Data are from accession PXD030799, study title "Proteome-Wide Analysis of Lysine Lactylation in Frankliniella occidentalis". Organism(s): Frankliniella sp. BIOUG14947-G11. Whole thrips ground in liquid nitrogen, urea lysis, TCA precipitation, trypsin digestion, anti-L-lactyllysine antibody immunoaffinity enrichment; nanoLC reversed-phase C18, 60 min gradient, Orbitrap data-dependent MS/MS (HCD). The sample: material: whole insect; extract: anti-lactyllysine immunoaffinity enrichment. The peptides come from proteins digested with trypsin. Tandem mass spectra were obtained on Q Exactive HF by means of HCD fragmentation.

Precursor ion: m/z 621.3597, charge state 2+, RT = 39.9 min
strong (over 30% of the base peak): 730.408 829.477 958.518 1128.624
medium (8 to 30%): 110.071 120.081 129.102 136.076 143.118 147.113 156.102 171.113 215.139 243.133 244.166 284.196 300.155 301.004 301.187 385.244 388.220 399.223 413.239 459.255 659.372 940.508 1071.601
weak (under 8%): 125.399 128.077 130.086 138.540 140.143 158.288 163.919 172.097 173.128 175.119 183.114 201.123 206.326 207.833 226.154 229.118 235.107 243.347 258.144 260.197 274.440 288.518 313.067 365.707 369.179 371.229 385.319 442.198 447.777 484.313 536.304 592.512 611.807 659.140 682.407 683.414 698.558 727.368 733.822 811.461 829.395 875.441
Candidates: {"LGLEVAK[Lactyl]ASGPK": "probable, 90%"}
Mods: lactylation on K7 | Molecular formula: C55H96N14O18 | Precursor error: +1.7 ppm | Matched intensity: 74% | Backbone bonds with an ion: 11 of 11 | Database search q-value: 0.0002 | From protein: Serine hydroxymethyltransferase (LOC113211977, A0A6J1T3Y4) | Order not fixed by the main ion series: none
Assignments: 129.102 y1-H2O, 130.086 y1-NH3, 143.118 a2, 147.113 y1, 171.113 b2, 201.123 int EV-CO, 215.139 int LE-CO, 226.154 y2-H2O, 229.118 int EV, 243.133 int LE, 244.166 y2, 284.196 b3, 300.155 int GLE, 301.187 y3, 365.707 y7²⁺, 371.229 int VAK[Lactyl], 385.244 a4, 388.220 y4, 399.223 int GLEV, 413.239 b4, 459.255 y5, 536.304 y10²⁺, 659.372 y6, 730.408 y7, 811.461 y8-H2O, 829.477 y8, 940.508 y9-H2O, 958.518 y9, 1071.601 y10, 1128.624 y11